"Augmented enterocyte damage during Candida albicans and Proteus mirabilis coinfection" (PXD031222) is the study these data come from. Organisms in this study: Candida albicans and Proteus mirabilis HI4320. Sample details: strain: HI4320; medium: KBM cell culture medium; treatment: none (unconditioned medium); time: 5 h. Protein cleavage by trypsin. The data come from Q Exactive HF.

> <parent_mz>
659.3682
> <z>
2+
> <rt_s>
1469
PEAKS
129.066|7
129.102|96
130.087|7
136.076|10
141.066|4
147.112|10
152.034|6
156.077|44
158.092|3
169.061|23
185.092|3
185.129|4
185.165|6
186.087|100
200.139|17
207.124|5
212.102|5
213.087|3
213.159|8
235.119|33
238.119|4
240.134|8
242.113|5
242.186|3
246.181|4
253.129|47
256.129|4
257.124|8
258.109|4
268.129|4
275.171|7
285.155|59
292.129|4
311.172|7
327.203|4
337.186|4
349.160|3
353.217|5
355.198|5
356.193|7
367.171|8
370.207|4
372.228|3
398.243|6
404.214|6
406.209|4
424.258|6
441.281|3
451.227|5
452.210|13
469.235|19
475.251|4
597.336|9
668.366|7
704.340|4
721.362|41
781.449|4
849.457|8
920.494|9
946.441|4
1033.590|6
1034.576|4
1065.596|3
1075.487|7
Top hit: GQVLAKPGSINPH (secure)
Modifications: none
Monoisotopic mass: 1316.7201 Da
Bonds covered: 8 of 12
Peak identities: 156.08: y1; 158.09: a2; 169.06: b2-NH3; 185.13: int. LA; 185.17: int. VL-CO; 186.09: b2; 200.14: int. AK; 212.10: int. NP; 213.16: int. VL; 235.12: y2-H2O; 242.11: int. PGS; 253.13: y2; 268.13: b3-NH3; 285.16: b3; 349.16: y3-H2O; 355.20: int. PGSI; 367.17: y3; 370.21: int. KPGS; 398.24: b4; 704.34: y7-NH3; 721.36: y7; 849.46: y8; 920.49: y9; 1065.60: b11